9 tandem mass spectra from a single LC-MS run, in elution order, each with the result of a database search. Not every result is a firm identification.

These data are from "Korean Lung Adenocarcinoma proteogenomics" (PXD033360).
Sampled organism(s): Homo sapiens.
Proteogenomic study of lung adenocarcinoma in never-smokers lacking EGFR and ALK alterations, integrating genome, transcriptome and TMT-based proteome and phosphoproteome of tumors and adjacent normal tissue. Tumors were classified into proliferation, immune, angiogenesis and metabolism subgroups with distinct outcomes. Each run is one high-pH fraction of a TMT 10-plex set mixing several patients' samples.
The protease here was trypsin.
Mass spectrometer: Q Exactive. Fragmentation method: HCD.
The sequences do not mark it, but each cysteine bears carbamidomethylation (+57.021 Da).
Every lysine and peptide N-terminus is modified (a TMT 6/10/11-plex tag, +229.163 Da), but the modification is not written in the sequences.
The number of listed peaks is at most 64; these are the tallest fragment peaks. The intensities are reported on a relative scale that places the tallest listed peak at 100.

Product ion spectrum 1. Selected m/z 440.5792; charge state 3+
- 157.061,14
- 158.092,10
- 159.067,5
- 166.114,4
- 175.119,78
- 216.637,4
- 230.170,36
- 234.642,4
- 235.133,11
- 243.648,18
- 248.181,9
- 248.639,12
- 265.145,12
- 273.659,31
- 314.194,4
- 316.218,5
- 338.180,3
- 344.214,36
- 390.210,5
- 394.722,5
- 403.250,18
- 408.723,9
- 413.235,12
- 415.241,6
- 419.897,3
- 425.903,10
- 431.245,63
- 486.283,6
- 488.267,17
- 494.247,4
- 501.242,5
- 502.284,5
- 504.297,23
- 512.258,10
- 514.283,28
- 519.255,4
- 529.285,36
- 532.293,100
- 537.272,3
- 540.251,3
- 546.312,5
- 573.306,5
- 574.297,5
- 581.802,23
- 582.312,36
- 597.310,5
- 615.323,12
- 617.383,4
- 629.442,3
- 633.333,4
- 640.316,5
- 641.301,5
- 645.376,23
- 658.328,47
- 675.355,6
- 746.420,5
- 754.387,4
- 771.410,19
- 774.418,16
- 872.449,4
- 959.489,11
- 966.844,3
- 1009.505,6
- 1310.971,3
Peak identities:
y1 +R 175.119
y2++ +R 166.114
y3++ +T 216.637
y4 +N 546.312
y4++ 273.659
y5 +E 675.355
y5++ 338.180
y6++ +I 394.722
b1 +N 344.214
b2 +S 431.245
b3 +T 532.293
b4 +I 645.376
b5 +E 774.418
b8++ +NTR 573.306
y1-NH3 158.092
y2-NH3 314.194
y3-NH3 415.241
y4-NH3 529.285
y4-NH3++ 265.145
y5-NH3 658.328
y6-NH3 771.410
y8-NH3 959.489
b2-H2O 413.235
b3-H2O 514.283
a1 316.218
a2 403.250
a3 504.297
a4 617.383
a5 746.420
internal-ENTR 501.242
cleaved tag 230.170
Peptide matches:
#1 NSTIENTRR, 99%
Elemental formula: C50[13C]4H95N18[15N]O19
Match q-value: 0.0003
Order not fixed by the main ion series: none

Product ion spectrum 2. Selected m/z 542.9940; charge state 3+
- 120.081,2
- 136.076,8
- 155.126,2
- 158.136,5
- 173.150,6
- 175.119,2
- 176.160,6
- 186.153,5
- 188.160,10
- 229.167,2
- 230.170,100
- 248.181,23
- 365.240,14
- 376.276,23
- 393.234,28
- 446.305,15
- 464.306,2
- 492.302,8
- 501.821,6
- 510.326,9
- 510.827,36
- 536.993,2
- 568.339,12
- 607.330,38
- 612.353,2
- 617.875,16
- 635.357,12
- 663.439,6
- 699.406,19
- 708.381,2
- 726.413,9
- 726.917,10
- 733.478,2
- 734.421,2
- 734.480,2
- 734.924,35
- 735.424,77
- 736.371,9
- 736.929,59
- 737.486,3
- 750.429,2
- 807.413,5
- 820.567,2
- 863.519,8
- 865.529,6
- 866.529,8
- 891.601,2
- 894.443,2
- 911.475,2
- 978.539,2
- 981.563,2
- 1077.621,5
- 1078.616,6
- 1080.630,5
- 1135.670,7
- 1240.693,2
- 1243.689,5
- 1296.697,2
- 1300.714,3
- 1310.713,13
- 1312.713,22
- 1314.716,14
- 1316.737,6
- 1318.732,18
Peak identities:
y1 +K 376.276
y3 +SK 820.567
y4 +A 891.601
y4++ 446.305
y5++ +E 510.827
y6 +D 1135.670
y6++ 568.339
y7++ +V 617.875
b1 +Y 393.234
b2 +V 492.302
b3 +D 607.330
b4 +E 736.371
b5 +A 807.413
b6 +S 894.443
y5-H2O++ 501.821
a1 365.240
a2 464.306
a4 708.381
precursor-H2O+++ 536.993
Imm-Y 136.076
cleaved tag 230.170
Peptide matches:
#1 YVDEASKK, 99%
Elemental formula: C65[13C]12H126N13[15N]3O21
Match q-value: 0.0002
Order not fixed by the main ion series: none

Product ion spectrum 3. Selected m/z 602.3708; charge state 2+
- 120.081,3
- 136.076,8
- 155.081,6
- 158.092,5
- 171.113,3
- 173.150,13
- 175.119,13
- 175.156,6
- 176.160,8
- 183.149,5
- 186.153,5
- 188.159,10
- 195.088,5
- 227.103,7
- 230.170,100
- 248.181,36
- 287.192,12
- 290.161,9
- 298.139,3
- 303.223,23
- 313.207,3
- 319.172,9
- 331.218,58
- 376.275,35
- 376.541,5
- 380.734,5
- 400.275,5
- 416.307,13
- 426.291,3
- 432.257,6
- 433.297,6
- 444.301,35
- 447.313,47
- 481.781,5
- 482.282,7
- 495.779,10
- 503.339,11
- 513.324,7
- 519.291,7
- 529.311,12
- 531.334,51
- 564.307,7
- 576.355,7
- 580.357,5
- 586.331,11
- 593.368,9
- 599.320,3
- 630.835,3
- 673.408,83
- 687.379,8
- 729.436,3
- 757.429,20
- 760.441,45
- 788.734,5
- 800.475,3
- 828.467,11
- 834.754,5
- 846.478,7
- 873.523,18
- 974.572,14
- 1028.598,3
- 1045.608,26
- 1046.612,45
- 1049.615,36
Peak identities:
y1 +K 376.275
y2 +A 447.313
y3 +E 576.355
y4 +P 673.408
y5 +S 760.441
y6 +L 873.523
b1 +T 331.218
b2 +L 444.301
b3 +S 531.334
b5 +PE 757.429
b6 +A 828.467
b2-H2O 426.291
b3-H2O 513.324
a1 303.223
a2 416.307
a3 503.339
a5 729.436
a6 800.475
precursor-H2O++ 593.368
internal-PE 227.103
internal-PEA 298.139
cleaved tag 230.170
Peptide matches:
#1 TLSPEAK, 99%
Elemental formula: C48[13C]8H96N10[15N]2O16
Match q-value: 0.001
Order not fixed by the main ion series: none

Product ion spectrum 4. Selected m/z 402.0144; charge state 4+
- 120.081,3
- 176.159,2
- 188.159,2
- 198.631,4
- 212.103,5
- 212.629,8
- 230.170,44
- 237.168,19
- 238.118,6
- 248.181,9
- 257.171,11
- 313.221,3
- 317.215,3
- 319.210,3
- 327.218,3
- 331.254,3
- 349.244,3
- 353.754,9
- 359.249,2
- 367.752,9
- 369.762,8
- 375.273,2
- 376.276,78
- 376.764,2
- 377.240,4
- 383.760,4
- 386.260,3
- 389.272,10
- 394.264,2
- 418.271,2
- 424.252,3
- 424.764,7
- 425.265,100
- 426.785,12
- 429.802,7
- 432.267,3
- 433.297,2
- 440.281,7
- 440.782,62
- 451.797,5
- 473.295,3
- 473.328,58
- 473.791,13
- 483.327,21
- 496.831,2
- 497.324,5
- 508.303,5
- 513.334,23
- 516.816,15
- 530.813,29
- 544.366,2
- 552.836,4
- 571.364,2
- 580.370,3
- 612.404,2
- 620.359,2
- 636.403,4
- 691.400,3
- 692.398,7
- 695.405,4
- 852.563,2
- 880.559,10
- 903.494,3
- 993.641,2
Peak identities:
y1 +K 376.276
y2 +H 513.334
y2++ 257.171
y3 +V 612.404
b4++ 327.218
b5++ +I 383.760
b6 +N 880.559
b6++ 440.782
b7 +I 993.641
b7++ 497.324
y1-NH3 359.249
b2-NH3 440.281
b4-NH3 636.403
b6-NH3++ 432.267
a6 852.563
internal-PVIN 424.252
cleaved tag 230.170
Peptide matches:
#1 ARPVINIVHK, 99%
Elemental formula: C68[13C]8H131N19[15N]2O16
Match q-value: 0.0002
Order not fixed by the main ion series: A1-V4

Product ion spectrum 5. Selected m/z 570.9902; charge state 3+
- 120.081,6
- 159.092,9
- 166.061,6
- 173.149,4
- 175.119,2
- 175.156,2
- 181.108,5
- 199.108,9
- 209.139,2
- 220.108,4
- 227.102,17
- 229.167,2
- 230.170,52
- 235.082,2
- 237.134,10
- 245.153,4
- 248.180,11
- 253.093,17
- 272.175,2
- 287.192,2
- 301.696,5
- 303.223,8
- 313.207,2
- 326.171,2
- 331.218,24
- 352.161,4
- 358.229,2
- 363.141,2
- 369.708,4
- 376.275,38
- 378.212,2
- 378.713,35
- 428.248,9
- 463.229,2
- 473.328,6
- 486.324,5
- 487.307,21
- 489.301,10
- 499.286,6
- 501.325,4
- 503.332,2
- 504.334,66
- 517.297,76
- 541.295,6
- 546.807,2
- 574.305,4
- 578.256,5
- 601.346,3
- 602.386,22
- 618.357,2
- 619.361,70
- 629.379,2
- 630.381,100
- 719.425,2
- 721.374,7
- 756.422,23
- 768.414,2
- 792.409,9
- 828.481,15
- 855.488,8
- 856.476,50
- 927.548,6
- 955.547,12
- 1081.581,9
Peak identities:
y1 +K 376.275
y2 +Q 504.334
y3 +D 619.361
y4 +H 756.422
y4++ 378.713
y5 +V 855.488
y5++ 428.248
y7 +PE 1081.581
y7++ 541.295
b1 +T 331.218
b2 +W 517.297
b3 +I 630.381
b5 +PE 856.476
b6 +V 955.547
b7++ +H 546.807
y2-H2O 486.324
y2-NH3 487.307
y3-H2O 601.346
y4-H2O++ 369.708
b2-H2O 499.286
a1 303.223
a2 489.301
a3 602.386
a5 828.481
a6 927.548
internal-PE-CO 199.108
internal-VH-CO 209.139
internal-PE 227.102
internal-VH 237.134
internal-HD 253.093
internal-PEV 326.171
internal-VHD 352.161
internal-PEVH 463.229
internal-PEVHD 578.256
Imm-W 159.092
cleaved tag 230.170
Peptide matches:
#1 TWIPEVHDQK, 99%
Elemental formula: C73[13C]8H125N17[15N]2O21
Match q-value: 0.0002
Order not fixed by the main ion series: P4-E5

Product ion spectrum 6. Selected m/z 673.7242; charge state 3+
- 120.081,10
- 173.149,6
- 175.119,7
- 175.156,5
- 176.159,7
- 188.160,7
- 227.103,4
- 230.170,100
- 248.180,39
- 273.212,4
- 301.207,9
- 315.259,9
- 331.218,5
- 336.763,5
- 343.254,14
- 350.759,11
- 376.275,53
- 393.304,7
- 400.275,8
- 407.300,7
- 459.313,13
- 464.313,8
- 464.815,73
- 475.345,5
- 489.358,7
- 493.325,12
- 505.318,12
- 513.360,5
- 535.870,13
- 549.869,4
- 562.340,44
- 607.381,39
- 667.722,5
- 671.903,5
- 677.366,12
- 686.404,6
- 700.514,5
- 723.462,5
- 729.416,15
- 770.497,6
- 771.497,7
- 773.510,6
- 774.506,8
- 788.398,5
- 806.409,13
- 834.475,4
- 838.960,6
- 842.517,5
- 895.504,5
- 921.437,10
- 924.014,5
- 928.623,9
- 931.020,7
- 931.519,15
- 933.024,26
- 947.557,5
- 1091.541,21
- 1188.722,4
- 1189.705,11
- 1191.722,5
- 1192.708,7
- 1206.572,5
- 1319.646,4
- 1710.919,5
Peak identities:
y1 +K 376.275
y2 +E 505.318
y3 +G 562.340
y4 +D 677.366
y5 +E 806.409
y6 +D 921.437
y8 +GL 1091.541
y9 +D 1206.572
y10 +L 1319.646
y11++ +K 838.960
b1 +L 343.254
b2 +K 700.514
b2++ 350.759
b3++ +L 407.300
b4 +D 928.623
b4++ 464.815
b5++ +G 493.325
b6++ +L 549.869
b7++ +D 607.381
b8++ +E 671.903
b9++ +D 729.416
y5-H2O 788.398
a1 315.259
precursor-H2O+++ 667.722
cleaved tag 230.170
Peptide matches:
#1 LKLDGLDEDGEK, 99%
Elemental formula: C80[13C]12H154N17[15N]3O29
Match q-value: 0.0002
Order not fixed by the main ion series: none

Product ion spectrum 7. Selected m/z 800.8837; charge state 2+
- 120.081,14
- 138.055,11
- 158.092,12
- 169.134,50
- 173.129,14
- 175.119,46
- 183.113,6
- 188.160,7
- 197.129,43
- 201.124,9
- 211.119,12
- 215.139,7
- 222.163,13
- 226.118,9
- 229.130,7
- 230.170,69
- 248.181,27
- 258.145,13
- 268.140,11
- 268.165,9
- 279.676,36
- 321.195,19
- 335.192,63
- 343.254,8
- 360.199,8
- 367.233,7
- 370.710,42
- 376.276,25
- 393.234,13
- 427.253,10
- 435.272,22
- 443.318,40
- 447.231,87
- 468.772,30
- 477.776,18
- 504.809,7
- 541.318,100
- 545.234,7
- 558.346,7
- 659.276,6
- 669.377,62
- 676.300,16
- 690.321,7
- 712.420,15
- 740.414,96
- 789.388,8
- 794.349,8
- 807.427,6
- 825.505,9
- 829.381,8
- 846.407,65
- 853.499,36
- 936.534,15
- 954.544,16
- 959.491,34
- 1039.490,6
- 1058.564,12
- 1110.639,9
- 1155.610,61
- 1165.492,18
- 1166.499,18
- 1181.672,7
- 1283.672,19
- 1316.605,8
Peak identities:
y1 +R 175.119
y7 794.349
b1 +Y 393.234
b4 +WLD 807.427
y1-NH3 158.092
y2-NH3 229.130
cleaved tag 230.170
Peptide matches:
#1 YWLDTSEACAR, 90%
Elemental formula: C67[13C]4H106N17[15N]O22S
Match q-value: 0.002
Order not fixed by the main ion series: W2-D4, T5-A10

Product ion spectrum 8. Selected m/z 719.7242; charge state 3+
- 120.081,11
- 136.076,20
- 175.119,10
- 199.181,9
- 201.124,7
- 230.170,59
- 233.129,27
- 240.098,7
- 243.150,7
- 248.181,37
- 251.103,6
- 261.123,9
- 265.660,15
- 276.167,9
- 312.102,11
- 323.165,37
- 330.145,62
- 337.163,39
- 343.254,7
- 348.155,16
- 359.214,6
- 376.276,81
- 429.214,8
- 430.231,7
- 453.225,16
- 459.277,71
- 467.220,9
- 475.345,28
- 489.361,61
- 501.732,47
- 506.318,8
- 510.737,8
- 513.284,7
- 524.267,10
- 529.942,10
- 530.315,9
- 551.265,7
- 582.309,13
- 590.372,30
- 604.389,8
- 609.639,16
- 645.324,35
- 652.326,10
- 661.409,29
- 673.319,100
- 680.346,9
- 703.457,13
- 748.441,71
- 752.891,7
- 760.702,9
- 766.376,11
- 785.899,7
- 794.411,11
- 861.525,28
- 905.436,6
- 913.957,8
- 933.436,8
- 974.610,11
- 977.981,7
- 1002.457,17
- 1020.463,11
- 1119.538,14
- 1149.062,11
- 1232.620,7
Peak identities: none
Peptide matches: none found

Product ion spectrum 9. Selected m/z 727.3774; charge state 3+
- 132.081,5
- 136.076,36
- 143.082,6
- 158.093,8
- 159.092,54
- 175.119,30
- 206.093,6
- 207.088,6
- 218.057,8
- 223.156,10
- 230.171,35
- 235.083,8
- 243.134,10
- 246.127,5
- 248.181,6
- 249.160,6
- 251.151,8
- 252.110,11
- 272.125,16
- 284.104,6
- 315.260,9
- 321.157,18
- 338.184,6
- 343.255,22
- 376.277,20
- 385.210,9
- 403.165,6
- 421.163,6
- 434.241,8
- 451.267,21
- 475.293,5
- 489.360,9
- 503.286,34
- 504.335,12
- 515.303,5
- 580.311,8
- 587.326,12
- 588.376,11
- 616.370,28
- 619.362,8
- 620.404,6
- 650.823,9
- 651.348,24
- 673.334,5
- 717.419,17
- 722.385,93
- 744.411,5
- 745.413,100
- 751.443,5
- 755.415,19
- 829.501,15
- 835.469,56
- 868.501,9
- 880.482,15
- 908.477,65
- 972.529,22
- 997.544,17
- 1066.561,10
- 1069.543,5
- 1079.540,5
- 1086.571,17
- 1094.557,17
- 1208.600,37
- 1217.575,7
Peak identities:
y1 +R 175.119
y2 +Y 338.184
y3 +L 451.267
y4 +E 580.311
y5 +A 651.348
y6 +A 722.385
y7 +L 835.469
y8 +H 972.529
y9 +N 1086.571
b1 +I 343.255
b2 +C 503.286
b3 +L 616.370
b4 +E 745.413
b5 +Y 908.477
b6 +W 1094.557
b7 +N 1208.600
b8++ +H 673.334
y1-NH3 158.093
y2-NH3 321.157
y3-NH3 434.241
y9-NH3 1069.543
a1 315.260
a2 475.293
a3 588.376
a4 717.419
a5 880.482
a6 1066.561
internal-AA 143.082
internal-HL-CO 223.156
internal-LE 243.134
internal-HL 251.151
internal-NH 252.110
internal-AAE 272.125
internal-LAAE 385.210
internal-CLE 403.165
Imm-Y 136.076
Imm-W 159.092
cleaved tag 230.171
Peptide matches:
#1 ICLEYWNHLAAELYR, 99%
Elemental formula: C98[13C]4H151N24[15N]O26S
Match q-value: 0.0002
Order not fixed by the main ion series: none
Probably mixed in: EVEPALELLEPIDQK [z=3] - y1 376.277, y2 504.335, b3 587.326, y3 619.362, b5 755.415, y5 829.501, b6 868.501, b7 997.544